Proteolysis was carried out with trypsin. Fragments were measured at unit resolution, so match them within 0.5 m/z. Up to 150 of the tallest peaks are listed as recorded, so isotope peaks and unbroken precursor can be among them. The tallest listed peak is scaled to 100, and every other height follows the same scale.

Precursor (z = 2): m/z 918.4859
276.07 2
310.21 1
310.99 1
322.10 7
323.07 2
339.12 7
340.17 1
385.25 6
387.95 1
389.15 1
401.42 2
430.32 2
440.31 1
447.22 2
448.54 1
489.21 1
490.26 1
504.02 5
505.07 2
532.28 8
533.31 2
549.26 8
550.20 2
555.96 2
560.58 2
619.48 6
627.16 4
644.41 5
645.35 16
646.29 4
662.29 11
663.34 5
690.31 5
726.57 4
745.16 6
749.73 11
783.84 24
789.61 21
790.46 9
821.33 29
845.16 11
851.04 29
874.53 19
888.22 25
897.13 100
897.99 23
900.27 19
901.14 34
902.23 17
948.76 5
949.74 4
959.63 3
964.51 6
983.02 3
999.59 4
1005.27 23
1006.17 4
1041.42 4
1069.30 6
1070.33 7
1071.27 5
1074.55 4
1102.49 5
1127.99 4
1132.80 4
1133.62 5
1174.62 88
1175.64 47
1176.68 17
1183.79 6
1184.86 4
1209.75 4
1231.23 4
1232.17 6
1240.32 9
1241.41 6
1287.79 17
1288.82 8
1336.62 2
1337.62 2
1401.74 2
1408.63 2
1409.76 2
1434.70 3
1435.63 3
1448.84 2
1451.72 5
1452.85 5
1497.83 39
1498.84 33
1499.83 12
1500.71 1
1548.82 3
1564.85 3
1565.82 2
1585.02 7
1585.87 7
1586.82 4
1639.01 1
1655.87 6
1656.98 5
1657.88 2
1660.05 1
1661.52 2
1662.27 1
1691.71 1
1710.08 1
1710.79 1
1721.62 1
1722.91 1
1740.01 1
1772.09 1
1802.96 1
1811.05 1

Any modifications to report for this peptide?
Yes. Present: carbamylation on the N-terminus.

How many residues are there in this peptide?
16 residues long.

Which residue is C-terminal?
The residue is arginine (R).

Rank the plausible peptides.
(+43.01)-HASPILPITEFSDIPR, 0.90

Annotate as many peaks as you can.
339.12,b3
385.25,y3
549.26,b5
550.20,b5 isotope
645.35,b6-NH3
646.29,b6-NH3 isotope
662.29,b6
663.34,b6 isotope
749.73,y13++
783.84,y14-H2O++
964.51,y8
1074.55,a10
1102.49,b10
1174.62,y10
1175.64,y10 isotope
1287.79,y11
1288.82,y11 isotope
1451.72,b13
1452.85,b13 isotope
1497.83,y13
1498.84,y13 isotope
1564.85,b14
1565.82,b14 isotope
1585.02,y14
1585.87,y14 isotope
1655.87,y15
1656.98,y15 isotope

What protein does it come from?
Lamina-associated polypeptide 2, isoforms beta/gamma (TMPO, P42167, Homo sapiens), residues 304 to 319.

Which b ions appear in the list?
b3, b5, b6, b10, b13 and b14.